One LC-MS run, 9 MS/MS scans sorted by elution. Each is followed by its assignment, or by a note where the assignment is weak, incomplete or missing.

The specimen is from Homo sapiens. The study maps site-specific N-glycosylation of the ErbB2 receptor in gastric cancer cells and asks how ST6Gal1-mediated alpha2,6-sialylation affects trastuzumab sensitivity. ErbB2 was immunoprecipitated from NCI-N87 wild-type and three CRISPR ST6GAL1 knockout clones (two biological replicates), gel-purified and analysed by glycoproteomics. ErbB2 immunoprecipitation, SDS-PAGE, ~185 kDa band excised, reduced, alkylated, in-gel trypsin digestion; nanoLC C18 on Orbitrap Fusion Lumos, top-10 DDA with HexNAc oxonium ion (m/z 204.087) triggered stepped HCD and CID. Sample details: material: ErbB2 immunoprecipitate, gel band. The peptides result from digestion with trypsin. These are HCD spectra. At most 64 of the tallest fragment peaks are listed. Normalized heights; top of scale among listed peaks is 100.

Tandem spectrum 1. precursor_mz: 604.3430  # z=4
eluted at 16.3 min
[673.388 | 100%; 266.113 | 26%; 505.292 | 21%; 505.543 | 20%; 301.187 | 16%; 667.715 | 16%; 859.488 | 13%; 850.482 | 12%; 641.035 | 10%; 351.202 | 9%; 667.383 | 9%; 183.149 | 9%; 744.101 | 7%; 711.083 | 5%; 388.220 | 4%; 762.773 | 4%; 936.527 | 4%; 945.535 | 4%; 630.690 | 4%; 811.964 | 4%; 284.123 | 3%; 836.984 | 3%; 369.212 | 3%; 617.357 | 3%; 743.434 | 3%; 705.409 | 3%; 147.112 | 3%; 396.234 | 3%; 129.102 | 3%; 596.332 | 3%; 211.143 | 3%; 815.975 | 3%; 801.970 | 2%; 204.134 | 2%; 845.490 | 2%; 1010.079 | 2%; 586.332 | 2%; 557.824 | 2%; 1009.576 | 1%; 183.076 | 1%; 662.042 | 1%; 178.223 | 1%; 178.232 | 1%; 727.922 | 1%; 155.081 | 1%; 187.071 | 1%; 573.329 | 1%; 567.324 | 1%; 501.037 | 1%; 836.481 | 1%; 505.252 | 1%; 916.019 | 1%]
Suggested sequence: EGPLPAARPAGATLERPKTLSPGK
Confidence in the match: 90%
Precursor error: -0.5 ppm | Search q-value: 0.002 | Order taken from the database: E1-G2, A7-R8, P9-A10, G11-L20
Fragment assignments: 673.388 is y20+++, 266.113 is b3-H2O, 301.187 is y3, 641.035 is y19+++, 183.149 is int PL-CO, 711.083 is y21+++, 388.220 is y4, 811.964 is y16++, 284.123 is b3, 617.357 is y18+++, 743.434 is y22+++, 147.112 is y1, 396.234 is int PAAR, 129.102 is y1-H2O, 211.143 is int PL, 204.134 is y2, 1010.079 is y20++ isotope, 557.824 is y22++++, 1009.576 is y20++, 727.922 is y14++, 155.081 is int GP, 187.071 is b2

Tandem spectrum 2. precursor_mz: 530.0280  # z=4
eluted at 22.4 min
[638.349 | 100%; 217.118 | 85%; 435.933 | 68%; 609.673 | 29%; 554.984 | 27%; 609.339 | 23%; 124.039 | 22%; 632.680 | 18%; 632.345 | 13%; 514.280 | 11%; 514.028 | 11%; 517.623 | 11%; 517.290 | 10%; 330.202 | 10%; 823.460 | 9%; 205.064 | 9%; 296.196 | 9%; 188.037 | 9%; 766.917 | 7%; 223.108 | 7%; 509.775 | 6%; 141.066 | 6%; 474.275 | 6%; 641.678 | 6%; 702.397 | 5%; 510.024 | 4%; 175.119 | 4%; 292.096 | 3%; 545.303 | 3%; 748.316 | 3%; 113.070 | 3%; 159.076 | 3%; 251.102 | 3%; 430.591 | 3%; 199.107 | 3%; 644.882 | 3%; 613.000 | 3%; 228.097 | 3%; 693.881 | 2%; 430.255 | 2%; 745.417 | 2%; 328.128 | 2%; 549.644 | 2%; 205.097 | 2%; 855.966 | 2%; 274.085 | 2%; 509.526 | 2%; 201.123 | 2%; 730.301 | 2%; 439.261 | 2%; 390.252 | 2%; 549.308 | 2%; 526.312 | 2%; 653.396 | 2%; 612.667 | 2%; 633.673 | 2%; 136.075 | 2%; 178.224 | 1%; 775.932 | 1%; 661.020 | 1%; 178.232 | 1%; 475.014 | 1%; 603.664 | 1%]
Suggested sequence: GM(ox)SYLEDVRLVHRDLAAR
Confidence in the match: 90%
Precursor error: -0.9 ppm | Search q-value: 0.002 | Order taken from the database: G1-M2, V8-R13, D14-A17
Fragment assignments: 638.349 is y16+++, 435.933 is y11+++, 609.673 is y15+++ isotope, 554.984 is y14+++, 609.339 is y15+++, 514.280 is precursor-CH4SO++++ isotope, 514.028 is precursor-CH4SO++++, 517.623 is y13+++ isotope, 517.290 is y13+++, 823.460 is y14-NH3++, 205.064 is b2, 766.917 is y13-NH3++, 223.108 is int SY-CO, 141.066 is b2-CH4SO, 474.275 is y12+++, 702.397 is y12-NH3++, 175.119 is y1, 292.096 is b3, 545.303 is y5, 748.316 is b7-CH4SO, 251.102 is int SY, 644.882 is y11-NH3++, 228.097 is b3-CH4SO, 274.085 is b3-H2O, 653.396 is y11++, 136.075 is Imm-Y

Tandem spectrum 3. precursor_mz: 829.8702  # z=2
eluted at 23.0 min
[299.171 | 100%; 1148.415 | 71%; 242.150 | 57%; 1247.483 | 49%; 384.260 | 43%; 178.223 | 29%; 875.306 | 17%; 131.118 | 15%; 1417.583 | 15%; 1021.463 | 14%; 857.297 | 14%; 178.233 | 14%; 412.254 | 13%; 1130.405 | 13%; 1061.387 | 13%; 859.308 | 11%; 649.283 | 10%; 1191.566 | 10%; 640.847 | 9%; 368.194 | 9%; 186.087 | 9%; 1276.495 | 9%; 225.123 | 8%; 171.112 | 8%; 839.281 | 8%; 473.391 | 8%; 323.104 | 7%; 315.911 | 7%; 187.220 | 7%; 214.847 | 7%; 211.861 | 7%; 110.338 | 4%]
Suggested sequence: no confident match

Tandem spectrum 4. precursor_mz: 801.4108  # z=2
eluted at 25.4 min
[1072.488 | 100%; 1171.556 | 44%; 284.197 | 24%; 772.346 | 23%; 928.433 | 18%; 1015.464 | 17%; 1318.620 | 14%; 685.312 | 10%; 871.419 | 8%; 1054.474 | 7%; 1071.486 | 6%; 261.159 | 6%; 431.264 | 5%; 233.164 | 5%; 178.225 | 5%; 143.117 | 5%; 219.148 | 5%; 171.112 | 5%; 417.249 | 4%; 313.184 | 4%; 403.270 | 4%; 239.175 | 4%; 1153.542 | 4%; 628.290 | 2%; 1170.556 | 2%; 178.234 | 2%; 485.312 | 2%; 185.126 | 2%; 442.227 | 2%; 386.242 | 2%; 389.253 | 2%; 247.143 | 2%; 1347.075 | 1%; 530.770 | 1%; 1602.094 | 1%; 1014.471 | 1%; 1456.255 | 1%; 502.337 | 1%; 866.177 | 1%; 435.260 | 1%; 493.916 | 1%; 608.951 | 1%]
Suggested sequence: unidentified

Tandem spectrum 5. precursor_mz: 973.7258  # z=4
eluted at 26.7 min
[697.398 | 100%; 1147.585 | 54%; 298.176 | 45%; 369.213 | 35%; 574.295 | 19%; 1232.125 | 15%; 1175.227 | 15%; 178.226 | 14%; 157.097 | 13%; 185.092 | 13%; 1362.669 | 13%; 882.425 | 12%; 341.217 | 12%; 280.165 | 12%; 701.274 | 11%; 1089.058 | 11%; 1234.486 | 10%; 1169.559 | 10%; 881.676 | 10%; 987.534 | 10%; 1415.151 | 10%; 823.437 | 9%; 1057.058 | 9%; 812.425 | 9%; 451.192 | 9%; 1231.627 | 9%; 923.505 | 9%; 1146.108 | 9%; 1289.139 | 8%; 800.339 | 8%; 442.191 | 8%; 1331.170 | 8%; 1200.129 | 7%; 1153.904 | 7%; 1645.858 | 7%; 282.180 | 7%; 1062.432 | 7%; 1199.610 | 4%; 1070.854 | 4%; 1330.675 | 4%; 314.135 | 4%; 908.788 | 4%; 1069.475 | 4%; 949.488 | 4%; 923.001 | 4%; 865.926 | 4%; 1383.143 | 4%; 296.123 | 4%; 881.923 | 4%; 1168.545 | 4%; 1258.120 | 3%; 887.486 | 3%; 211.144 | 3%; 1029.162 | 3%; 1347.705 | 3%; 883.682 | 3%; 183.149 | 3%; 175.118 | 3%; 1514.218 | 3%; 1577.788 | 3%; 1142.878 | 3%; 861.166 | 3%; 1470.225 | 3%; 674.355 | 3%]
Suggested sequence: SPLAPSEGAGSDVFDGDLGM(ox)GAAKGLQSLPTHDPSPLQR
Confidence in the match: 99%
Precursor error: -0.1 ppm | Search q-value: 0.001 | Order taken from the database: S1-P2, S6-E7, G8-D12, G16-L18, G19-A22, G25-Q27, S28-L29, P30-T31, P34-Q38
Fragment assignments: 697.398 is y6, 1147.585 is y10, 298.176 is b3, 369.213 is b4, 574.295 is y10++, 1232.125 is y24++ isotope, 1175.227 is y35+++, 157.097 is a2, 185.092 is b2, 1362.669 is y26++, 341.217 is a4, 280.165 is b3-H2O, 1089.058 is y21++, 823.437 is y15++, 1057.058 is y21-CH4SO++, 812.425 is y7, 451.192 is int PTHD, 1231.627 is y24++, 923.505 is y17++ isotope, 1289.139 is y25++, 442.191 is int PSEGA, 1645.858 is y15, 282.180 is int PLA, 1070.854 is y32+++, 1330.675 is y12-NH3, 314.135 is int PSE, 908.788 is y26+++, 1069.475 is b12, 949.488 is y8, 923.001 is y17++, 296.123 is int PSE-H2O, 1168.545 is b13, 887.486 is y16++, 211.144 is int PL, 1347.705 is y12, 183.149 is int PL-CO, 175.118 is y1, 1142.878 is y34+++, 674.355 is y12++

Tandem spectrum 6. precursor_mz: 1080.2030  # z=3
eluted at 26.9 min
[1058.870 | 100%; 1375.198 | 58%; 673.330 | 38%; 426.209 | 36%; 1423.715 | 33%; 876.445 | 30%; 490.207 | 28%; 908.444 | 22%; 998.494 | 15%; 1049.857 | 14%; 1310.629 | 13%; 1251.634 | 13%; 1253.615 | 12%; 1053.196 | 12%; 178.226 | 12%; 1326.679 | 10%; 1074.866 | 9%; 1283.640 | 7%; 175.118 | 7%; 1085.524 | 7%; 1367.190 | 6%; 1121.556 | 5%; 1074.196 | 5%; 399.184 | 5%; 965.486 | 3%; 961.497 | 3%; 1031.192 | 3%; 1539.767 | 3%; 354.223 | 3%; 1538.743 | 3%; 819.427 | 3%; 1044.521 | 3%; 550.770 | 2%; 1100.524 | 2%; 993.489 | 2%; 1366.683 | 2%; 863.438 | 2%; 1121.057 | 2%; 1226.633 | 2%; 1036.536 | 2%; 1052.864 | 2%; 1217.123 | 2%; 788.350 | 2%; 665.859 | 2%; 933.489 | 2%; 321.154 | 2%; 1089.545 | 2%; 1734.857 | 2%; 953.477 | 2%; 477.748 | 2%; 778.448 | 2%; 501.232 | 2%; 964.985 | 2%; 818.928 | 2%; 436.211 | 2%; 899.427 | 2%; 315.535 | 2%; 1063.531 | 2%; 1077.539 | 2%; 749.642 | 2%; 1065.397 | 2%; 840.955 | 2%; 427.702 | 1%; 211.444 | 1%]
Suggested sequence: M(ox)ARDPQRFVVIQNEDLGPASPLDSTFYR
Confidence in the match: 90%
Precursor error: -0.2 ppm | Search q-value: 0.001 | Order taken from the database: A2-D4, Q6-R7, F8-E14, P18-A19, P21-L22, S24-Y27
Fragment assignments: 1058.870 is precursor-CH4SO+++, 1375.198 is y24++, 673.330 is y5, 426.209 is b4-CH4SO, 1423.715 is y13, 490.207 is b4, 908.444 is b15++, 998.494 is y8, 1310.629 is y12, 1253.615 is y11, 1326.679 is y23++, 1283.640 is b23++, 175.118 is y1, 1085.524 is y9, 1367.190 is y24-NH3++ isotope, 1121.556 is b20++ isotope, 1074.196 is precursor-H2O+++, 965.486 is b16++ isotope, 1031.192 is y27+++, 1538.743 is y14, 550.770 is b9-NH3++, 1100.524 is b9-NH3, 993.489 is b17++, 1366.683 is y24-NH3++, 1121.057 is b20++, 1217.123 is b22-H2O++, 788.350 is y6, 321.154 is y2-NH3, 501.232 is b8-NH3++, 964.985 is b16++, 436.211 is b7++, 899.427 is b15-H2O++, 1077.539 is b19++, 427.702 is b7-NH3++

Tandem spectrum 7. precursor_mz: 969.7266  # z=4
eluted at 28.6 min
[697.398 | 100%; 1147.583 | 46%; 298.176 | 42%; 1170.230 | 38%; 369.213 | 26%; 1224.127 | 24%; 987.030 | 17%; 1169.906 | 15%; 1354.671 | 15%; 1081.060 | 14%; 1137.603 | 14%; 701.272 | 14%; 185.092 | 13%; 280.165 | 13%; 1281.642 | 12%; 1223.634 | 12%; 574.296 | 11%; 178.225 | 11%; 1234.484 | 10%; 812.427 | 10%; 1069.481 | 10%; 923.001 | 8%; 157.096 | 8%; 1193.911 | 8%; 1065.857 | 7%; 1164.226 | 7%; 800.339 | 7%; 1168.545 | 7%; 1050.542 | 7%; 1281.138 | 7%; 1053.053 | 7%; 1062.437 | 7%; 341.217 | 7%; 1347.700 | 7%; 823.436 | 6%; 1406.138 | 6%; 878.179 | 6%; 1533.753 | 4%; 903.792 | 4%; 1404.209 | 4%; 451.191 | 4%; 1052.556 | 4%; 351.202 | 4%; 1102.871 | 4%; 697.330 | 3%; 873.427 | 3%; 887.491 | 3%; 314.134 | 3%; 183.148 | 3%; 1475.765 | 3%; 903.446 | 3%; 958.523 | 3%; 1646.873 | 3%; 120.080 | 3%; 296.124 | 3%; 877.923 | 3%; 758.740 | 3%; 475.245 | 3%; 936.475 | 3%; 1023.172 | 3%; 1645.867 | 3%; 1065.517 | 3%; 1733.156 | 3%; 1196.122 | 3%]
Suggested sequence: SPLAPSEGAGSDVFDGDLGMGAAKGLQSLPTHDPSPLQR
Confidence in the match: 99%
Precursor error: -0.6 ppm | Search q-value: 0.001 | Order taken from the database: S1-P2, P5-E7, G8-A9, G10-D12, G16-D17, G25-L26, S28-L29, P34-R39
Fragment assignments: 697.398 is y6, 1147.583 is y10, 298.176 is b3, 369.213 is b4, 1224.127 is y24++ isotope, 987.030 is y19++, 1169.906 is y35+++, 1354.671 is y26++, 1081.060 is y21++, 1137.603 is y22++, 185.092 is b2, 280.165 is b3-H2O, 1281.642 is y25++ isotope, 1223.634 is y24++, 574.296 is y10++, 812.427 is y7, 1069.481 is b12, 923.001 is y17++, 157.096 is a2, 1065.857 is y32+++ isotope, 1168.545 is b13, 1050.542 is y9, 1281.138 is y25++, 1053.053 is y20++ isotope, 341.217 is a4, 1347.700 is y12, 823.436 is y15++, 1533.753 is y30++, 1404.209 is y27++, 451.191 is int PTHD, 1052.556 is y20++, 351.202 is b4-H2O, 887.491 is y16++, 314.134 is int PSE, 1475.765 is y13, 903.446 is y26+++, 958.523 is y18++, 1646.873 is y15 isotope, 120.080 is Imm-F, 296.124 is int PSE-H2O, 758.740 is y22+++, 475.245 is y8++, 936.475 is y27+++, 1645.867 is y15, 1065.517 is y32+++

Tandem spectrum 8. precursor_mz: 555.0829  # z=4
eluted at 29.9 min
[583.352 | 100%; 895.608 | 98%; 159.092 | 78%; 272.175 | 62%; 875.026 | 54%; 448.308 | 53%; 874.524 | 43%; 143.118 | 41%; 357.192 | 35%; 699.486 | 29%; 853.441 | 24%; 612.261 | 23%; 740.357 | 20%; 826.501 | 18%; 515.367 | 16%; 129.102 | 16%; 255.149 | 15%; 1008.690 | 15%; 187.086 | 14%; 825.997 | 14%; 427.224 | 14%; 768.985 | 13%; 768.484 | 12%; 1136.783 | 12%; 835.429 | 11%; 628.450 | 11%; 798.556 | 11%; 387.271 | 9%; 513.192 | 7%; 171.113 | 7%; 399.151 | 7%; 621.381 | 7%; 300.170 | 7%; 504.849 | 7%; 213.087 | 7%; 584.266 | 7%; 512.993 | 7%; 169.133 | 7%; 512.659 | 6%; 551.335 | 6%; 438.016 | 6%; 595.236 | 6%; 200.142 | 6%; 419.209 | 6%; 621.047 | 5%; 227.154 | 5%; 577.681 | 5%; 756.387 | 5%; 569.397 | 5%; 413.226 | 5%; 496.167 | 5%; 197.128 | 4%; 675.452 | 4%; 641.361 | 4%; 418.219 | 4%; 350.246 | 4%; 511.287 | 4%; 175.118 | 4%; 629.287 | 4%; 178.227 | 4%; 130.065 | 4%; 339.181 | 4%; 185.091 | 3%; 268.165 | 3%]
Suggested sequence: GIWIPDGENVKIPVAIKVLR
Confidence in the match: 99%
Precursor error: -0.9 ppm | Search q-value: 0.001 | Order taken from the database: G1-I2, G7-E8, N9-V10, V18-L19
Fragment assignments: 583.352 is y16+++, 895.608 is y8, 159.092 is Imm-W, 272.175 is int IW-CO, 875.026 is y16++ isotope, 448.308 is y8++, 874.524 is y16++, 143.118 is a2, 357.192 is b3, 699.486 is y6, 612.261 is int PDGENV, 826.501 is y15++ isotope, 515.367 is y4, 1008.690 is y9, 825.997 is y15++, 768.985 is y14++ isotope, 768.484 is y14++, 1136.783 is y10, 628.450 is y5, 798.556 is y7, 387.271 is y3, 513.192 is int PDGEN, 171.113 is b2, 399.151 is int PDGE, 621.381 is y17+++ isotope, 300.170 is int IW, 504.849 is y9++, 213.087 is int PD, 512.993 is y14+++ isotope, 169.133 is int PV-CO, 512.659 is y14+++, 621.047 is y17+++, 197.128 is int PV, 675.452 is y12++, 350.246 is y6++, 175.118 is y1, 339.181 is b3-H2O, 185.091 is int PD-CO, 268.165 is int PVA

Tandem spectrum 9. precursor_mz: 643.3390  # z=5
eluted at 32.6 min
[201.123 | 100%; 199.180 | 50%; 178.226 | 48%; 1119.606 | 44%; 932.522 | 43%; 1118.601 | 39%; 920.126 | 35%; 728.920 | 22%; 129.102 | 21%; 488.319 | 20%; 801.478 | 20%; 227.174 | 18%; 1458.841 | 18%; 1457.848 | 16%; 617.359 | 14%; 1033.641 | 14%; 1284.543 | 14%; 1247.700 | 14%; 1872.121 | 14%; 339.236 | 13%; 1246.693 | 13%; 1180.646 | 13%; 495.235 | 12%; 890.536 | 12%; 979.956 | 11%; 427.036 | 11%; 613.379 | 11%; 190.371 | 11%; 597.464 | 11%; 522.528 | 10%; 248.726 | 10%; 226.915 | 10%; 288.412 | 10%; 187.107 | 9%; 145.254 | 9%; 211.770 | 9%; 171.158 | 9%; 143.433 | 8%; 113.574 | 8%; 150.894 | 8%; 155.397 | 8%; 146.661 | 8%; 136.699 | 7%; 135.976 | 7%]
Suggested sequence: LLDIDETEYHADGGKVPIKWMALESILR
Confidence in the match: 90%
Precursor error: -0.0 ppm | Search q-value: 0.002 | Order taken from the database: D3-I4, D5-V16, P17-I18, A22-L23, S25-R28
Fragment assignments: 199.180 is a2, 1119.606 is y9 isotope, 932.522 is y8, 1118.601 is y9, 920.126 is y24+++, 728.920 is y12++, 488.319 is y4, 801.478 is y7, 227.174 is b2, 617.359 is y5, 1247.700 is y10 isotope, 339.236 is int PIK, 1246.693 is y10